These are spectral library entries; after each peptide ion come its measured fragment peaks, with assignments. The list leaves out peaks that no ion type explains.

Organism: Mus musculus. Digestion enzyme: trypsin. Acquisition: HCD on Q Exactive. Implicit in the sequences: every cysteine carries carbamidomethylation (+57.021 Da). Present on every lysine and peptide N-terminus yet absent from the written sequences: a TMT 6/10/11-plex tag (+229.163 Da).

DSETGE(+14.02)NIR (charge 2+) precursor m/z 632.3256
102.056: 13% (imm. E)
112.087: 14% (imm. R-NH3)
158.092: 23% (y1-NH3)
175.119: 100% (y1)
230.170: 69% (cleaved tag)
271.177: 12% (y2-NH3)
345.197: 43% (b1)
432.231: 21% (b2)
533.279: 13% (a3)
561.269: 22% (b3)
662.320: 15% (b4)
703.374: 27% (y6)
719.341: 53% (b5)
862.401: 25% (b6)
919.449: 56% (y8)
976.443: 32% (b7)
P(correct): 0.90

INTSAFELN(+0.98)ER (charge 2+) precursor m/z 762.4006
102.056: 2% (imm. E)
112.087: 7% (imm. R-NH3)
120.081: 12% (imm. F)
157.109: 3% (y1-H2O)
158.093: 12% (y1-NH3)
175.119: 59% (y1)
216.098: 3% (internal-NT)
229.118: 2% (internal-LN(+0.98))
230.170: 67% (cleaved tag)
245.077: 3% (internal-N(+0.98)E)
277.119: 4% (internal-FE)
286.151: 11% (y2-H2O)
287.135: 11% (y2-NH3)
304.162: 100% (y2)
315.259: 14% (a1)
343.254: 16% (b1)
457.297: 12% (b2)
530.351: 5% (a3)
532.273: 7% (y4)
558.345: 5% (b3)
617.381: 3% (a4)
627.371: 4% (b4-H2O)
645.378: 11% (b4)
698.402: 3% (b5-H2O)
716.415: 14% (b5)
835.486: 3% (a6)
863.484: 9% (b6)
964.528: 2% (a7)
992.526: 11% (b7)
1105.607: 2% (b8)
1220.635: 7% (b9)
1221.637: 7% (b9 M+1)
P(correct): 0.99

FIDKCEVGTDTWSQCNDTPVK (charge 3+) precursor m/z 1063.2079
101.071: 6% (imm. Q)
159.092: 7% (imm. W)
230.170: 94% (cleaved tag)
349.244: 7% (a1)
376.276: 100% (y1)
377.240: 14% (b1)
475.344: 7% (y2)
490.324: 6% (b2)
572.397: 58% (y3)
605.350: 29% (b3)
626.345: 28% (b6++)
673.445: 34% (y4)
788.469: 5% (y5)
812.425: 30% (b10++)
853.945: 6% (b11-H2O++)
862.951: 10% (b11++)
902.514: 5% (y6)
919.436: 19% (y14++)
P(correct): 0.99

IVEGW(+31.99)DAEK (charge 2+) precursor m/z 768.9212
230.170: 100% (cleaved tag)
315.260: 27% (a1)
343.254: 36% (b1)
376.276: 28% (y1)
414.328: 4% (a2)
442.323: 14% (b2)
505.319: 5% (y2)
543.372: 3% (a3)
571.366: 12% (b3)
576.356: 30% (y3)
628.387: 2% (b4)
674.358: 2% (y4-NH3)
691.380: 3% (y4)
892.425: 6% (y5-NH3)
961.485: 13% (b6)
966.474: 9% (y6)
1032.518: 3% (b7)
1077.501: 2% (y7-H2O)
1095.519: 5% (y7)
1161.562: 4% (b8)
1194.585: 7% (y8)
P(correct): 0.90